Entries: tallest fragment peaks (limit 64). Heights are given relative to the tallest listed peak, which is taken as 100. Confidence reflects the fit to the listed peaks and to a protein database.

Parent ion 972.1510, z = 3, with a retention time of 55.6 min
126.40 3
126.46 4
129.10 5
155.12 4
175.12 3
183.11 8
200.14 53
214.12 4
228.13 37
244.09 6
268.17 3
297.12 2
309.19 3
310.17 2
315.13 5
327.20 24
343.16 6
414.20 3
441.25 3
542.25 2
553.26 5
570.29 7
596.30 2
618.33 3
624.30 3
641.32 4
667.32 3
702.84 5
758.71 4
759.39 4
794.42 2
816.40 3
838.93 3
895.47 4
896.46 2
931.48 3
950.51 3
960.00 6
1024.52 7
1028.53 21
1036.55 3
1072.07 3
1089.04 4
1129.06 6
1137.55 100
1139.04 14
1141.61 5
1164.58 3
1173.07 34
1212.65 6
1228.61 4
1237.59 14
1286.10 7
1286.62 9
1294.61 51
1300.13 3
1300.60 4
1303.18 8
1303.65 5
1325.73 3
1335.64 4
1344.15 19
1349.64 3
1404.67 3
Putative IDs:
- NLVNEAPEEEIANILWQFGEERASR | 0.99
Modified residues: none; Molecular formula: C127H196N36O43; Matched intensity: 75%; Cleavages seen: 12 of 24; Source protein: Ribosomal RNA small subunit methyltransferase H (rsmH, B2UPL0); Protein positions: 349-373; Organism: Akkermansia muciniphila; Precursor neutral mass: 2913.431 Da; Order not shown by the fragments: N1-L2, A12-E20, E21-S24
Annotated peaks:
126.40 3 ?
126.46 4 ?
129.10 5 ?
155.12 4 ?
175.12 3 y1
183.11 8 ?
200.14 53 a2
214.12 4 VN internal
228.13 37 b2
244.09 6 NE internal
268.17 3 ?
297.12 2 NEA-H2O internal
309.19 3 b3-H2O
310.17 2 b3-NH3
315.13 5 NEA internal
327.20 24 b3
343.16 6 VNE internal
414.20 3 VNEA internal
441.25 3 b4
542.25 2 ?
553.26 5 b5-NH3
570.29 7 b5
596.30 2 ?
618.33 3 y5
624.30 3 b6-NH3
641.32 4 b6
667.32 3 ?
702.84 5 ?
758.71 4 ?
759.39 4 ?
794.42 2 y13-H2O^2
816.40 3 ?
838.93 3 y14^2
895.47 4 y15^2
896.46 2 ?
931.48 3 ?
950.51 3 ?
960.00 6 y16^2
1024.52 7 y17^2
1028.53 21 ?
1036.55 3 ?
1072.07 3 ?
1089.04 4 y18^2
1129.06 6 y19-NH3^2
1137.55 100 y19^2
1139.04 14 ?
1141.61 5 ?
1164.58 3 y20-NH3^2
1173.07 34 y20^2
1212.65 6 ?
1228.61 4 y21-H2O^2
1237.59 14 y21^2
1286.10 7 y22-NH3^2
1286.62 9 ?
1294.61 51 y22^2
1300.13 3 ?
1300.60 4 ?
1303.18 8 ?
1303.65 5 ?
1325.73 3 ?
1335.64 4 y23-NH3^2
1344.15 19 y23^2
1349.64 3 ?
1404.67 3 ?

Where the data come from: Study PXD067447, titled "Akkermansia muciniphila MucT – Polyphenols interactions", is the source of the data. Taxonomy: Akkermansia muciniphila ATCC BAA-835. Recorded for this sample: strain: MucT (ATCC BAA-835); material: cells; medium: basal medium; treatment: vehicle control; time: 21 h. Digest: trypsin. Instrument: Orbitrap Exploris 480 (fragmentation by HCD).